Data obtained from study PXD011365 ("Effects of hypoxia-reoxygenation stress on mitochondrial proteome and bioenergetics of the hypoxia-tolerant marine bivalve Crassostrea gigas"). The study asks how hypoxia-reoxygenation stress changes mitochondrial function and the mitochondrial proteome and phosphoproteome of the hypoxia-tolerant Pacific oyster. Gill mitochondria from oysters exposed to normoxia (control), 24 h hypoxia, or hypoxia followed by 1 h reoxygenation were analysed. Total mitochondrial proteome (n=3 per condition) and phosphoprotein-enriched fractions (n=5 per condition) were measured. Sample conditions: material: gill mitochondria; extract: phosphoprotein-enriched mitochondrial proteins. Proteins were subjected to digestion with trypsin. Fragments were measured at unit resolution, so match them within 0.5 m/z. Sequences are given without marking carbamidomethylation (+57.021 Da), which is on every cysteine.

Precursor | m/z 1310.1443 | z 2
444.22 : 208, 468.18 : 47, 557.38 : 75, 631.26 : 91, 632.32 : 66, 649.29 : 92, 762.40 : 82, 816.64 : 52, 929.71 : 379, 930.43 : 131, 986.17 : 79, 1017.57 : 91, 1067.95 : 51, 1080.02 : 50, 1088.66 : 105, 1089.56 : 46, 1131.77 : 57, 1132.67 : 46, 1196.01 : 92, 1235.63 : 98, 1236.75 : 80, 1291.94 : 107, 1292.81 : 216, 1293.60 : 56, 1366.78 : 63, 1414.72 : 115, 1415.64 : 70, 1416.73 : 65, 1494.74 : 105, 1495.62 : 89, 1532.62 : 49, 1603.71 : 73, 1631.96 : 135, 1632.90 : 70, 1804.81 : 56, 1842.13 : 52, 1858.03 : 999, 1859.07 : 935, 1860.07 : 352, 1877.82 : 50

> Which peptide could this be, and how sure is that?
  EVEQYIPEHCVFASNTSALPISK: 0.99

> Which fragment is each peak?
444.22  y4+
468.18  b4-H2O+
557.38  y5+
631.26  b5-H2O+
649.29  b5+
762.40  b6+
929.71  y17++
930.43  y9+
986.17  y18++
1017.57  y10+
1088.66  y11+
1089.56  y11+ iso1
1131.77  y20++
1196.01  y21++
1235.63  y12+
1236.75  y12+ iso1
1366.78  b11-H2O+
1494.74  y14+
1495.62  y14+ iso1
1631.96  y15+
1632.90  y15+ iso1
1858.03  y17+
1859.07  y17+ iso1

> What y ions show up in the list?
y4, y5, y9, y10, y11, y12, y14, y15, y17, y18, y20 and y21.

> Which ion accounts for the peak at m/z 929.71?
m/z 929.71 is due to y17++, that is, the last 17 residues (PEHCVFASNTSALPISK), charge 2+.